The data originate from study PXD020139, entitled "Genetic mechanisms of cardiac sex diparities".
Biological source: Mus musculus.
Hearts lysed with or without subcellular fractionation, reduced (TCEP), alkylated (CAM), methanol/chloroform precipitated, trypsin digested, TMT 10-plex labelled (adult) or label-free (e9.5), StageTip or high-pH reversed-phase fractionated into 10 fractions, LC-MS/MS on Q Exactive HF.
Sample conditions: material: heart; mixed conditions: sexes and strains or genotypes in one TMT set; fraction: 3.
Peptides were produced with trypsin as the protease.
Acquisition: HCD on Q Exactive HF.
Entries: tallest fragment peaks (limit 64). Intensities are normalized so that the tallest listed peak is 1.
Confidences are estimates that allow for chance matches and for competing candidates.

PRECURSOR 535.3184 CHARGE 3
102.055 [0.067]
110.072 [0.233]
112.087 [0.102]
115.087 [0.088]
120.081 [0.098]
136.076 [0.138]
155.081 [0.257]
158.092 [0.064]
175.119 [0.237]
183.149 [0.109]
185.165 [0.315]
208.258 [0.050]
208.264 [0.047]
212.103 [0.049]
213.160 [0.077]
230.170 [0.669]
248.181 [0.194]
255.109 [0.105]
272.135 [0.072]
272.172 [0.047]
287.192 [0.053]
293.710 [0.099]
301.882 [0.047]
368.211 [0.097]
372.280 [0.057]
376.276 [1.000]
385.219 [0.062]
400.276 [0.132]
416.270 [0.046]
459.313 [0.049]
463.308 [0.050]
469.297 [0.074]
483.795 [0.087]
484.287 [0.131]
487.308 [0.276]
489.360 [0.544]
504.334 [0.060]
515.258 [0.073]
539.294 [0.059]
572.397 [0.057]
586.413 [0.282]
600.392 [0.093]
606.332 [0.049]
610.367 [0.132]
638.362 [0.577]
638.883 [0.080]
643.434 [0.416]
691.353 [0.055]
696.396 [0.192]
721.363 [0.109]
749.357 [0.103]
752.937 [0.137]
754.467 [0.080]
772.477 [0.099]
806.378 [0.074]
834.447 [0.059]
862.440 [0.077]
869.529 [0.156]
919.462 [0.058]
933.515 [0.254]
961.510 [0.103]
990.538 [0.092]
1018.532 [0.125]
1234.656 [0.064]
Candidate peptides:
1. VLDRPGPPEGPLK[+229.1629]: high, 99%
Elemental formula: C70[13C]4H123N18[15N]O20 | Calculated mass: 1602.9296 Da | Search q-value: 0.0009 | Measured neutral mass: 1602.933 Da | Order not shown by the fragments: P5-G6
Explained peaks: 376.276 [y1], 230.170 [whole tag], 638.362 [b6], 489.360 [y2], 643.434 [y4], 185.165 [a2], 586.413 [y3], 155.081 [int PG], 933.515 [a9], 696.396 [y11^2+], 869.529 [y6], 752.937 [y12^2+], 610.367 [a6], 484.287 [b4], 1018.532 [b10], 961.510 [b9], 112.087 [imm. R-17], 772.477 [y5], 293.710 [y3^2+], 368.211 [b7^2+], 990.538 [a10], 483.795 [y7^2+], 754.467 [y5-18], 638.883 [y10^2+], 213.160 [b2], 272.135 [int DR], 102.055 [imm. E], 385.219 [int LDR]